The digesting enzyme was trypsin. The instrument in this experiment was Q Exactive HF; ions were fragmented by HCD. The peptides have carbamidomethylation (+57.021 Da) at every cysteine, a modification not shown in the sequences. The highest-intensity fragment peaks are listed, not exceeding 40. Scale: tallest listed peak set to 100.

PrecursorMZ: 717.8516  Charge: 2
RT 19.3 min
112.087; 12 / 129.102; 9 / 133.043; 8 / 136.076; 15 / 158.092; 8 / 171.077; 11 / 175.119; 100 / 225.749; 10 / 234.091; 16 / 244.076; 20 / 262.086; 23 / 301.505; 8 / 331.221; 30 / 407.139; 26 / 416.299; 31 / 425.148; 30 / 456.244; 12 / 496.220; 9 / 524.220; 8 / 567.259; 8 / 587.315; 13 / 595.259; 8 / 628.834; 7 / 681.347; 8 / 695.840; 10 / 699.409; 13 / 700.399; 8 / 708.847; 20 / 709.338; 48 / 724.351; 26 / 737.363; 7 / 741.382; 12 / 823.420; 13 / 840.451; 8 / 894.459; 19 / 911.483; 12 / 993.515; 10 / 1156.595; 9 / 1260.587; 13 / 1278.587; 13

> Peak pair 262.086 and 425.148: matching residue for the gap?
The residue matching the gap of 163.062 is tyrosine (Y), residue mass 163.063.

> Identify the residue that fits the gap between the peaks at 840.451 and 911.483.
Between the peaks lies a gap of 71.032, matching alanine (A), for which the residue mass is 71.037.

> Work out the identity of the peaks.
{"y1+": 175.119, "y2+": 331.221, "y6+": 741.382, "y7+": 840.451, "y8+": 911.483, "y8++": 456.244, "y10++": 587.315, "b2+": 262.086, "b3+": 425.148, "b4+": 524.220, "b5+": 595.259, "b11+": 1260.587, "y1-NH3+": 158.092, "y6-NH3+": 724.351, "y7-NH3+": 823.420, "y8-NH3+": 894.459, "y9-NH3+": 993.515, "y10-NH3+": 1156.595, "y11-H2O++": 628.834, "b2-H2O+": 244.076, "b3-H2O+": 407.139, "a1+": 133.043, "a2+": 234.091, "a5+": 567.259, "prec-H2O++": 708.847, "prec-NH3++": 709.338, "R-NH3 immonium": 112.087, "Y immonium": 136.076}

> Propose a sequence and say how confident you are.
CTYVAVGHSERR (confidence 99%)